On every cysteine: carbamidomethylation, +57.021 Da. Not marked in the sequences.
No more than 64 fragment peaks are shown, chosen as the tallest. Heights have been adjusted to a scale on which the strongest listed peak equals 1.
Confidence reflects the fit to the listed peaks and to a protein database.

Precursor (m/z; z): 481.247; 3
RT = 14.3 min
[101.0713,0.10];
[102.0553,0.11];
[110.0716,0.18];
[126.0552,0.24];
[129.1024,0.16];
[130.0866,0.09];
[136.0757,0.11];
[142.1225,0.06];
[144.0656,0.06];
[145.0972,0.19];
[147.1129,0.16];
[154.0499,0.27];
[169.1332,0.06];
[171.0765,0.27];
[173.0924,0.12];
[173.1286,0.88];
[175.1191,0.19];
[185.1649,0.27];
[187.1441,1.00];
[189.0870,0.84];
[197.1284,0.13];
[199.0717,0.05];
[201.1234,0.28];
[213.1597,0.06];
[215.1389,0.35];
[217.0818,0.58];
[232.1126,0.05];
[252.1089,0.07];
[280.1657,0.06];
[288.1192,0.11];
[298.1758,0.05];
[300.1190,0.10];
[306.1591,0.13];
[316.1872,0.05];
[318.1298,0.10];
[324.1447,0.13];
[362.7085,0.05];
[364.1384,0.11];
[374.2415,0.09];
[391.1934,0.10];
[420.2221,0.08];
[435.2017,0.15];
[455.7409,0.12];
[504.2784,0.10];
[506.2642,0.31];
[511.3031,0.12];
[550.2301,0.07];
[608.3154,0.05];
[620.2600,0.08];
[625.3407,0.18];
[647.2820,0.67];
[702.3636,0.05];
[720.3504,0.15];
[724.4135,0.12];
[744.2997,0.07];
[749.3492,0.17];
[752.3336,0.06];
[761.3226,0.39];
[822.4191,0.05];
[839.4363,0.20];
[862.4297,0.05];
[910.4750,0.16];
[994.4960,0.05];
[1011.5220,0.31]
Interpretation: SETITADVNHNLK (prob. 99%)
Elemental formula: C60H100N18O23 | Calculated mass: 1440.7209 Da | Source protein: UDP-N-acetylhexosamine pyrophosphorylase (UAP1, Q16222) | Precursor neutral mass: 1440.719 Da | Order not fixed by the main ion series: S1-E2, N11-L12
Fragment ions:
imm(E) 102.0553
imm(H) 110.0716
y1-H2O 129.1024
y1-NH3 130.0866
y1 147.1129
a2 189.0870
b2-H2O 199.0717
b2 217.0818
int(TAD) 288.1192
int(TIT-H2O) 298.1758
b3-H2O 300.1190
int(TIT) 316.1872
b3 318.1298
y6 2+ 362.7085
y3 374.2415
y7 2+ 420.2221
y8 2+ 455.7409
y9 2+ 506.2642
y4 511.3031
y5-NH3 608.3154
y5 625.3407
y6 724.4135
y7 839.4363
y8 910.4750
y9-NH3 994.4960
y9 1011.5220

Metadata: Derived from Homo sapiens. Recorded for this sample: strain: U2OS; material: cells. The proteins had been digested by trypsin. MS/MS acquired on Q Exactive.